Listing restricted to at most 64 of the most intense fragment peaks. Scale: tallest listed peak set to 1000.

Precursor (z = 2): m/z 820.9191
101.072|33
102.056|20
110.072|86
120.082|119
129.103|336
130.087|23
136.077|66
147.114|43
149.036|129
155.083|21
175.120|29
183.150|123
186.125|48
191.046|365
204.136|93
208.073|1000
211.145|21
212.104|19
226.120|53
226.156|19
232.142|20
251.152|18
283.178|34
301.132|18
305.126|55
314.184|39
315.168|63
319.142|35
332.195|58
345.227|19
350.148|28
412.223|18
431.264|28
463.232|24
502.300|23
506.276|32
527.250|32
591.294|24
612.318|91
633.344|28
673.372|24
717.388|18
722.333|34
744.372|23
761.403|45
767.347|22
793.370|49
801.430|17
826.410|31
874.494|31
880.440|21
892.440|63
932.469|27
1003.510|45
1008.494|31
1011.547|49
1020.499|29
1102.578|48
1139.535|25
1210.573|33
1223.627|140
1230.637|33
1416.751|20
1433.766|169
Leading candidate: no confident match
Neutral mass: 1639.824 Da

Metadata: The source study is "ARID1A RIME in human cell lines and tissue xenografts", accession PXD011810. The sample under study is from Homo sapiens. The study identifies chromatin-bound proteins interacting with ARID1A, BRG1 and estrogen receptor alpha in MCF7 breast cancer cells, and with estrogen receptor alpha in ER-positive patient-derived xenografts, using RIME (rapid immunoprecipitation mass spectrometry of endogenous proteins). IgG pull-downs serve as controls, and xenograft samples were quantified by TMT-multiplexed qPLEX-RIME. Sample details: treatment: BRG1 immunoprecipitation; extract: chromatin-bound proteins (RIME); method: Q Exactive HF, data-dependent MS2, label-free. Digestion of the proteins employed trypsin. Fragmented by HCD.